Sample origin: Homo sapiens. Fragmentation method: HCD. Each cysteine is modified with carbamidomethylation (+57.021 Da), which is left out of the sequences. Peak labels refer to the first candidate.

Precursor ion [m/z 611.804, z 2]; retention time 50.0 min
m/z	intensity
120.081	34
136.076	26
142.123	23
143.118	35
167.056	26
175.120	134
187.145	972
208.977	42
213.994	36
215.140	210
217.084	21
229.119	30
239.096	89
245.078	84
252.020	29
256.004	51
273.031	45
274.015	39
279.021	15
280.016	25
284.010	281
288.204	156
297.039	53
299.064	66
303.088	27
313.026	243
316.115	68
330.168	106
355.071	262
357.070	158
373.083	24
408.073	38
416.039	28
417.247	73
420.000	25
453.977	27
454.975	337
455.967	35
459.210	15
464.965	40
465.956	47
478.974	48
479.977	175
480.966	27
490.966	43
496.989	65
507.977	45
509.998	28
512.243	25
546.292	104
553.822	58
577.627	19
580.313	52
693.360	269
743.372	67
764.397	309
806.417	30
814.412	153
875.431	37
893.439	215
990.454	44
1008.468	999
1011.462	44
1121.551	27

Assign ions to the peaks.
175.120 = y1 +R, 288.204 = y2 +L, 417.247 = y3 +E, 546.292 = y4 +E, 693.360 = y5 +F, 764.397 = y6 +A, 893.439 = y7 +E, 1008.468 = y8 +D, 1121.551 = y9 +L, 215.140 = b2 +TL, 330.168 = b3 +D, 459.210 = b4 +E, 875.431 = y7-H2O, 990.454 = y8-H2O, 512.243 = b5-H2O, 187.145 = a2, 217.084 = DE-CO internal, 229.119 = LD internal, 245.078 = DE internal, 316.115 = DEA internal, 120.081 = immonium F

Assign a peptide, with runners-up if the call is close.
{"TLDEAFEELR": "very high, 99%"}

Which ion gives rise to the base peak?
The ion at m/z 1008.468 is y8, corresponding to the last 8 residues (DEAFEELR), charge 1+.

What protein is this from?
Tripartite motif-containing protein 44 (TRIM44, Q96DX7), residues 214 to 223.